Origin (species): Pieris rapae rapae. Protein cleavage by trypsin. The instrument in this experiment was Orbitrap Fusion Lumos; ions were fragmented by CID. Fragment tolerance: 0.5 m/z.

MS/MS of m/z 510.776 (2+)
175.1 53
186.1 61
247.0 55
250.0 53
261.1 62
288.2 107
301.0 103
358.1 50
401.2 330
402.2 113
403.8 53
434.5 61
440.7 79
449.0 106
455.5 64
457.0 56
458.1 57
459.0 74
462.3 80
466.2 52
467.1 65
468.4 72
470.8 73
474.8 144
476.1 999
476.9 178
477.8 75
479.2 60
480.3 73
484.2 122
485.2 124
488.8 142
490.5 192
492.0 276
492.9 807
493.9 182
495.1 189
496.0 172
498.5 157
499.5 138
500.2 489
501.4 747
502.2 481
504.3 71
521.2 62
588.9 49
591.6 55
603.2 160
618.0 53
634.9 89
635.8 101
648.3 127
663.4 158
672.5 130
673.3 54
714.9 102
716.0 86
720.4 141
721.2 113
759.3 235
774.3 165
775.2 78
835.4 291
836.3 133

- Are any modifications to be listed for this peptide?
  Negative.

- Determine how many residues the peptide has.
  Length: 9 residues.

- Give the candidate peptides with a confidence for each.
  ANDGYVLLR - 99%

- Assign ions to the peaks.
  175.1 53 y1
186.1 61 b2
247.0 55 ?
250.0 53 ?
261.1 62 ?
288.2 107 y2
301.0 103 b3
358.1 50 b4
401.2 330 y3
402.2 113 y3 13C
403.8 53 ?
434.5 61 ?
440.7 79 ?
449.0 106 ?
455.5 64 ?
457.0 56 ?
458.1 57 ?
459.0 74 ?
462.3 80 ?
466.2 52 ?
467.1 65 ?
468.4 72 ?
470.8 73 ?
474.8 144 ?
476.1 999 ?
476.9 178 ?
477.8 75 ?
479.2 60 ?
480.3 73 ?
484.2 122 ?
485.2 124 ?
488.8 142 ?
490.5 192 ?
492.0 276 ?
492.9 807 ?
493.9 182 ?
495.1 189 ?
496.0 172 ?
498.5 157 ?
499.5 138 ?
500.2 489 y4
501.4 747 prec-H2O 2+
502.2 481 ?
504.3 71 ?
521.2 62 b5
588.9 49 ?
591.6 55 ?
603.2 160 b6-NH3
618.0 53 ?
634.9 89 ?
635.8 101 ?
648.3 127 ?
663.4 158 y5
672.5 130 ?
673.3 54 ?
714.9 102 ?
716.0 86 ?
720.4 141 y6
721.2 113 ?
759.3 235 ?
774.3 165 ?
775.2 78 ?
835.4 291 y7
836.3 133 y7 13C

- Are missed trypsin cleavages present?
  Missed sites: 0.

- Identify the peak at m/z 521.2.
  The ion b5 accounts for m/z 521.2: the first 5 residues (ANDGY), charge 1+.

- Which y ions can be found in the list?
  y1, y2, y3, y4, y5, y6 and y7.